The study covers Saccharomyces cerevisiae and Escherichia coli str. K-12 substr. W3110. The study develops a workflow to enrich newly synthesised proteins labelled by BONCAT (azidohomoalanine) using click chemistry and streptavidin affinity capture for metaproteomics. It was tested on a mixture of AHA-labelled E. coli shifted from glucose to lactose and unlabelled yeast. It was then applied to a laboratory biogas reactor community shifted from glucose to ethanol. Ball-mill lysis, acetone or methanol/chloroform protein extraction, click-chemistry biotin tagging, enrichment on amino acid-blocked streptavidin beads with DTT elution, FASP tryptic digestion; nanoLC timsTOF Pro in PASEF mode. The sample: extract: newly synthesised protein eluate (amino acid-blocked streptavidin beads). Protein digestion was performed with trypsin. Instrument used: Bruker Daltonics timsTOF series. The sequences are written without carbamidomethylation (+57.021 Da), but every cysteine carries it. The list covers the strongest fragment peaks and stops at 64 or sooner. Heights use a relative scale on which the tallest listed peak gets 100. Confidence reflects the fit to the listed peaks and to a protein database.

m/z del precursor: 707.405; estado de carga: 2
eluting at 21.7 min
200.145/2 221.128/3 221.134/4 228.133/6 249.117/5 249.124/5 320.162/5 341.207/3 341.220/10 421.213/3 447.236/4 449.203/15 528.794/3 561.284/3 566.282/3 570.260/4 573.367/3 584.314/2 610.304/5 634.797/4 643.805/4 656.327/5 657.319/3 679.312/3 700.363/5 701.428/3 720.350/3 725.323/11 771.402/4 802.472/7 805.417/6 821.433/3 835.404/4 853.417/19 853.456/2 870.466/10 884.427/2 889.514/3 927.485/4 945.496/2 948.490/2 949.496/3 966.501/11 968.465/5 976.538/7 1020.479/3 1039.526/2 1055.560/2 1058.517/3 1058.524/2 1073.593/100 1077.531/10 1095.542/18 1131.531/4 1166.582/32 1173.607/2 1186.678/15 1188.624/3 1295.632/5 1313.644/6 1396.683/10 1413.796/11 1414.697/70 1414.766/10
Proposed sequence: NIIPSSTGAAKAVGK (high, 99%)
Molecular formula: C61H108N18O20 | Share of listed intensity explained: 32% | Bonds covered: 7 of 14 | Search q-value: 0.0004 | Measured neutral mass: 1412.795 Da | Cleavage: one end was not made by the enzyme
Peak annotations:
y6 573.367
y8 701.428
y9 802.472
y10 889.514
y11 976.538
y12 1073.593
y13 1186.678
b2 228.133
b3 341.220
y12-NH3++ 528.794
prec 1413.796